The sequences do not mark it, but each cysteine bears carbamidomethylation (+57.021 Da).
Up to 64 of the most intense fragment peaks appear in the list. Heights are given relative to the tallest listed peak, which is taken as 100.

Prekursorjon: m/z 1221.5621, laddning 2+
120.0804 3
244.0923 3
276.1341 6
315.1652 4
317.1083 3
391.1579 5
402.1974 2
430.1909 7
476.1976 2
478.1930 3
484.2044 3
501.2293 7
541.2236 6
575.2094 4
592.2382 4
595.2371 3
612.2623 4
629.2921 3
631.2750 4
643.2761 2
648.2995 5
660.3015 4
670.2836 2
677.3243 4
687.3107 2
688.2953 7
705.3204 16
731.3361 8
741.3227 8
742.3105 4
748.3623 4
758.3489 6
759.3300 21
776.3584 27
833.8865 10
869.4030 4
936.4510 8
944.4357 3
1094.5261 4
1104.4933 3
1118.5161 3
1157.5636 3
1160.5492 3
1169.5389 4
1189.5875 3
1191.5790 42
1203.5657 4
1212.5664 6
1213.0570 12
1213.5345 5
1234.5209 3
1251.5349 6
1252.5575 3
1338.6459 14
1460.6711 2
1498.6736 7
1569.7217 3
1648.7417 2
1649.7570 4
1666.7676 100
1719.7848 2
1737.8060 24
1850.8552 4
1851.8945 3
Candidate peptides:
1. FQDSNLAPACFPGTGRGLMSQTS | confident
Modifications: only the fixed ones | Precursor mass error: -0.3 ppm | Intensity explained: 82% | Order not fixed by the main ion series: F1-Q2, G13-T14, G15-R16, G17-Q21, T22-S23
Fragment ions: 120.0804: imm(F) | 244.0923: int(QD) | 276.1341: b2 | 315.1652: int(SNL) | 317.1083: int(DSN) | 391.1579: b3 | 430.1909: int(DSNL) | 476.1976: int(PACF) | 478.1930: b4 | 575.2094: b5-NH3 | 592.2382: b5 | 648.2995: y6-H2O | 677.3243: a6 | 687.3107: b6-H2O | 688.2953: b6-NH3 | 705.3204: b6 | 741.3227: y14-NH3++ | 748.3623: a7 | 758.3489: b7-H2O | 759.3300: b7-NH3 | 776.3584: b7 | 833.8865: y16++ | 869.4030: y17++ | 936.4510: y9 | 944.4357: b9 | 1094.5261: y11 | 1118.5161: b21++ | 1191.5790: y12 | 1212.5664: precursor-H2O++ | 1213.0570: precursor-NH3++ | 1234.5209: b11-NH3 | 1251.5349: b11 | 1338.6459: y13 | 1498.6736: y14 | 1569.7217: y15 | 1648.7417: y16-H2O | 1649.7570: y16-NH3 | 1666.7676: y16 | 1719.7848: b16 | 1737.8060: y17

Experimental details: Conditions of this sample: run type: standard. How were the ions fragmented? By HCD. No biological sample was used; the peptides were synthesised.